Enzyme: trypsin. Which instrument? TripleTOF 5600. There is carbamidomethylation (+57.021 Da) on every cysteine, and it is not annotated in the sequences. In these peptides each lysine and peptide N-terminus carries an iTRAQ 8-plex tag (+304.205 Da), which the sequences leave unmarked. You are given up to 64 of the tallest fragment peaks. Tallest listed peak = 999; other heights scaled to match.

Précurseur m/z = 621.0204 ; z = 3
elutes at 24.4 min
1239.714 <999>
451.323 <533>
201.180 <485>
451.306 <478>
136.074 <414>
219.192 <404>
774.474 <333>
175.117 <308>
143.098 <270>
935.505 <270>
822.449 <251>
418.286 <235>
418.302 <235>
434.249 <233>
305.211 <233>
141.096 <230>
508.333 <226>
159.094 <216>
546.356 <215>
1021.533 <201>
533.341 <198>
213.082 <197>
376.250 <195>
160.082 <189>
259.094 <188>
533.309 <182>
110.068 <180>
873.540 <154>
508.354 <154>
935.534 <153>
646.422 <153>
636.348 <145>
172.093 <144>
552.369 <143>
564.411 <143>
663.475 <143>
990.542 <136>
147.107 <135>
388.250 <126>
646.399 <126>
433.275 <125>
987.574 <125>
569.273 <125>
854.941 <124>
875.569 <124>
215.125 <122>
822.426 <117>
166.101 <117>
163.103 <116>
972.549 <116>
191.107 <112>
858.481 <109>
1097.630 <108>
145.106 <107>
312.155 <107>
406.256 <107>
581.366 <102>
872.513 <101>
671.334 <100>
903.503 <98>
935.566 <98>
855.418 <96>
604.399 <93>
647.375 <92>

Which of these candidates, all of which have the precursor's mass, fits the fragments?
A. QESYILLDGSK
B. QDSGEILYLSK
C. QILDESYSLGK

Answer: C
The b and y ion matches total 2 for A, 2 for B and 7 for C.

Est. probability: 0.99
Assignments: 451.323 y1, 508.333 y2, 433.275 b1, 546.356 b2, 774.474 b4, 903.503 b5, 990.542 b6, 604.399 y3-17, 972.549 b6-18, 136.074 immonium Y, 305.211 intact tag